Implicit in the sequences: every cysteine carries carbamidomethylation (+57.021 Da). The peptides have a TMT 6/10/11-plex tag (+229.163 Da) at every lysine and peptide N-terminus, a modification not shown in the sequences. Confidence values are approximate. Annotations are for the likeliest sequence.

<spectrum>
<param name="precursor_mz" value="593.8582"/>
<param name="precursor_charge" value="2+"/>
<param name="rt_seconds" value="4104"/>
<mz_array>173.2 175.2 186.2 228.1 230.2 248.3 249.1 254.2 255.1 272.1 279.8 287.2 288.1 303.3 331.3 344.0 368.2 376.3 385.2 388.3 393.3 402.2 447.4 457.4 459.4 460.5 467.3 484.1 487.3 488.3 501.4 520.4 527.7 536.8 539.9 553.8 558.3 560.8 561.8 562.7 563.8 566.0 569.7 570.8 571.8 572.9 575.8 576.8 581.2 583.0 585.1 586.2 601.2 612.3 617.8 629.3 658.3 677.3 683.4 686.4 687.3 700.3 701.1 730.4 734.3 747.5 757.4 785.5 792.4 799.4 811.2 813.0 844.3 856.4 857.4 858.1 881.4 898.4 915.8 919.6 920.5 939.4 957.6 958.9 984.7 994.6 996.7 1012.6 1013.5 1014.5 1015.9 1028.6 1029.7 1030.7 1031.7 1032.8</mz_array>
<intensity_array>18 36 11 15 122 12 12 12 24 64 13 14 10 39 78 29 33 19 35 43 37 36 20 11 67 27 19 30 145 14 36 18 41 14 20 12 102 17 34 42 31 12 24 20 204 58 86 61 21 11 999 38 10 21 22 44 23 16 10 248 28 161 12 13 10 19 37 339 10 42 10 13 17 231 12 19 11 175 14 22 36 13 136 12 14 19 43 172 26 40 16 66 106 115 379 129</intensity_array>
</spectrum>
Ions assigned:
175.2,y1
402.2,y3
629.3,y5
700.3,y6
799.4,y7
856.4,y8
331.3,b1
388.3,b2
487.3,b3
558.3,b4
686.4,b5
785.5,b6
898.4,b7
1012.6,b8
272.1,y2-NH3
385.2,y3-NH3
612.3,y5-NH3
303.3,a1
459.4,a3
658.3,a5
585.1,prec-H2O^2+
488.3,b3 M+1
687.3,b5 M+1
857.4,y8 M+1
1013.5,b8 M+1
Proposed peptide: TGVAQVLNR [high, 99%]
Elemental formula: C48[13C]4H92N15[15N]O15 | Mass error: -1.2 ppm | Backbone bonds with an ion: 8 of 8 | Source protein: DNA-directed RNA polymerase subunit beta (PAPYR_7509, A0ABQ8UHD9) | Taxon: Paratrimastix pyriformis | Residues the ladder does not order: none

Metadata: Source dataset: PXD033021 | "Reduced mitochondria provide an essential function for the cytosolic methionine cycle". Organism(s): Paratrimastix pyriformis. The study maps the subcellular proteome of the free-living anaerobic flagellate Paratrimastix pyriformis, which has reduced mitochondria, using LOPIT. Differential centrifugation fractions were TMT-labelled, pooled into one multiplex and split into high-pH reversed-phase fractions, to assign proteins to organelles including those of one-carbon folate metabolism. The sample: material: cells; tmt channels: differential centrifugation subcellular fractions (LOPIT). Digestion: trypsin. Acquisition: CID on Orbitrap Fusion. Fragments were measured at unit resolution, so match them within 0.5 m/z.